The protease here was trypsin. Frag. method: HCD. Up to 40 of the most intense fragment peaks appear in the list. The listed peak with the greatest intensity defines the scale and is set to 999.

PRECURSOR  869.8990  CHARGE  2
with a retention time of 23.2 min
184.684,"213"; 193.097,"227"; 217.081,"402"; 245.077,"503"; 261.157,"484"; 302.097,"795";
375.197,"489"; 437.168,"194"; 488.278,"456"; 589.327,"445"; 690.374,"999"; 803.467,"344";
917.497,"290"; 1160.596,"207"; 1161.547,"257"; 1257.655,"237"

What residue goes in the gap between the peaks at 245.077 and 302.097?
Subtraction gives 57.020, which matches the residue mass of glycine (G) (57.021).

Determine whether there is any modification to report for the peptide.
Negative.

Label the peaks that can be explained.
217.081 -> a2+, 245.077 -> b2+, 261.157 -> y2+, 302.097 -> b3+, 375.197 -> y3+, 488.278 -> y4+, 589.327 -> y5+, 690.374 -> y6+, 803.467 -> y7+, 917.497 -> y8+, 1160.596 -> y10+

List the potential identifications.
{"DEGYNNENITTLNNK": "99%"}

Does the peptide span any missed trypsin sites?
Count: 0.

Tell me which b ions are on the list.
b2 and b3.

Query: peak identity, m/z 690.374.
m/z 690.374 is due to y6+, that is, the last 6 residues (TTLNNK), charge 1+.